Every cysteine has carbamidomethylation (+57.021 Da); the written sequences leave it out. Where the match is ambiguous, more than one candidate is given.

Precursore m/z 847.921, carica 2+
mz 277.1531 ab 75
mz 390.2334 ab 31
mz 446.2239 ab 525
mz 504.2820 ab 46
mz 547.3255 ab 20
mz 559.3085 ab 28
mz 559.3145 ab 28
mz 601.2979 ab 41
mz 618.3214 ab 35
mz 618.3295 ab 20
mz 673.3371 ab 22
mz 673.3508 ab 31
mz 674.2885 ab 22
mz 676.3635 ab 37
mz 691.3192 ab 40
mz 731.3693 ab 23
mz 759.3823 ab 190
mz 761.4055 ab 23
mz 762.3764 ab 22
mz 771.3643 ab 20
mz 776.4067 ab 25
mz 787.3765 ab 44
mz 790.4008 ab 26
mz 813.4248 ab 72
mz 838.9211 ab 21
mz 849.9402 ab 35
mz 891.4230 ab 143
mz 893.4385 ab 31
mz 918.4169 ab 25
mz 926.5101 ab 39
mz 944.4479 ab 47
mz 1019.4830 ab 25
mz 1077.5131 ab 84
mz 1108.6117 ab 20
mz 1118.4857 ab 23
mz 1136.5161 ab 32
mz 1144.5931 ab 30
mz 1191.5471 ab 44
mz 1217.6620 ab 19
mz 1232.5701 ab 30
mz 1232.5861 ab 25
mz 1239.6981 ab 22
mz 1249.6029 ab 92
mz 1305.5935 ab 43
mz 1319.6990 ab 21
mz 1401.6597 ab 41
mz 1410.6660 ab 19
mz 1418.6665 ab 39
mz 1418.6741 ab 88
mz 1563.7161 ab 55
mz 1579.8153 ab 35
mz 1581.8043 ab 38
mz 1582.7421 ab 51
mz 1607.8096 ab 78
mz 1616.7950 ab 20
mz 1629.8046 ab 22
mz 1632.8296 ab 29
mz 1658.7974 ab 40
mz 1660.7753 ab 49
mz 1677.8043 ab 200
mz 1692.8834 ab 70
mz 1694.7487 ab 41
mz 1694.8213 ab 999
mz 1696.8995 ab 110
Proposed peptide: IYLNNWMSNIPDSK (confidence 0.99)
Calculated monoisotopic mass: 1693.8134 Da; Explained intensity: 55%; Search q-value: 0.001; Precursor neutral mass: 1693.827 Da; Peptide ends: one end was not made by the enzyme
Annotated peaks:
y4 446.2239
y5 559.3085
y6 673.3508
y8 891.4230
y10 1191.5471
y11 1305.5935
y12 1418.6741
b2 277.1531
b4 504.2820
b5 618.3214
b9 1136.5161
b10 1249.6029
y13-H2O 1563.7161
b5-NH3 601.2979
b6-NH3 787.3765
b7-NH3 918.4169
b10-NH3 1232.5701
p 1694.8213

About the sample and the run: This one is from Chryseobacterium nematophagum. Experimental condition: material: culture supernatant (secreted proteins); time: overnight culture; extract: TCA precipitation. The proteins had been digested by trypsin. The mass spectrometer used for acquisition was timsTOF HT.